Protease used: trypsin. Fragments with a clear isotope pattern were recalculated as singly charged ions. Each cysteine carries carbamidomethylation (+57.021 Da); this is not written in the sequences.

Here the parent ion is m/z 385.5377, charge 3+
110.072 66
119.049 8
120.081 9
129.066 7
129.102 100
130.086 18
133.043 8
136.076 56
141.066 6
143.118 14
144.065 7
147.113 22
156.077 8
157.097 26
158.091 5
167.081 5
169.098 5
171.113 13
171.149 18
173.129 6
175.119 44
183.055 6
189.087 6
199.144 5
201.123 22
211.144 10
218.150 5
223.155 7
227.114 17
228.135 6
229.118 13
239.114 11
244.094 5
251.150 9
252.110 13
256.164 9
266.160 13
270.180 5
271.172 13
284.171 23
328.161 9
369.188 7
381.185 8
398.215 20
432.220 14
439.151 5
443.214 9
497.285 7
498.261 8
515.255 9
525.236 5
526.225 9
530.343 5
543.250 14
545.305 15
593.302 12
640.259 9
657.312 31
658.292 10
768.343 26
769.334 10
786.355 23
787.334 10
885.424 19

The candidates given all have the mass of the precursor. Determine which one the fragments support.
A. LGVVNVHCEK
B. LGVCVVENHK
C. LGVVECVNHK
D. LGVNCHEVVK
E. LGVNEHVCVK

LGVVECVNHK, candidate C.

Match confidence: near certain
Peak labels: {"129.10": "y1-H2O", "110.07": "imm H", "657.31": "y5", "768.34": "y6-H2O", "786.36": "y6", "284.17": "y2", "147.11": "y1", "398.22": "y3", "885.42": "y7", "130.09": "y1-NH3", "143.12": "a2", "266.16": "y2-H2O", "171.11": "b2", "769.33": "y6-NH3", "443.21": "y7^2+", "256.16": "int GVV", "381.19": "y3-NH3", "133.04": "imm C(cam)", "497.29": "y4", "270.18": "b3"}